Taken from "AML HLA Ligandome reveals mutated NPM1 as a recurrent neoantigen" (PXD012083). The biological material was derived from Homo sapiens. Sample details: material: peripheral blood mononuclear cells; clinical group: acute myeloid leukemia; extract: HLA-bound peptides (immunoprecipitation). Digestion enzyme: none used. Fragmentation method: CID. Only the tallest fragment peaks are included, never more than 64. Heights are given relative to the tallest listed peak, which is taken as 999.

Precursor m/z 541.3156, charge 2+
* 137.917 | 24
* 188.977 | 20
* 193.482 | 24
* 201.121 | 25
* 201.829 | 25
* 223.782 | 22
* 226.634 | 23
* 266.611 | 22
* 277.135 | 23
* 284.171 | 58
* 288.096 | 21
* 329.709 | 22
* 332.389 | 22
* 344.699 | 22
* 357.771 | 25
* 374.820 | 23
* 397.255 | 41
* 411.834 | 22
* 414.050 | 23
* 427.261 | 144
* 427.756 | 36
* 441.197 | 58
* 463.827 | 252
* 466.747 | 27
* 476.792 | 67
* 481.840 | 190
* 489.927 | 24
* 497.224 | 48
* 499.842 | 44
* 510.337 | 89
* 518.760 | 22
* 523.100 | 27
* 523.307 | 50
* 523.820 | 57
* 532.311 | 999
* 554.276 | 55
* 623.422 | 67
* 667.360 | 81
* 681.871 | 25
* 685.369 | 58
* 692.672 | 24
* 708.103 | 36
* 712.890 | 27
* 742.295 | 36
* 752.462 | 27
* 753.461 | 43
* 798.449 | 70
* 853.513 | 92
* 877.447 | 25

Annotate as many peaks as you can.
284.17 is y2, 397.26 is y3, 510.34 is y4, 623.42 is y5, 752.46 is y6, 853.51 is y7, 427.26 is y7^2+, 476.79 is y8^2+, 685.37 is b6, 798.45 is b7, 441.20 is b4-H2O, 554.28 is b5-H2O, 667.36 is b6-H2O, 201.12 is a2, 532.31 is precursor-H2O^2+

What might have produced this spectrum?
1. EVTELLLKH (confident)

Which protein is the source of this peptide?
Poly [ADP-ribose] polymerase tankyrase-1 (TNKS, O95271), residues 416 to 424.

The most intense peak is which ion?
Ion: precursor-H2O^2+. m/z: 532.311. Corresponds to the whole peptide after loss of water.

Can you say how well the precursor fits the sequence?
The error is -1.2 ppm, given a calculated m/z of 541.3162.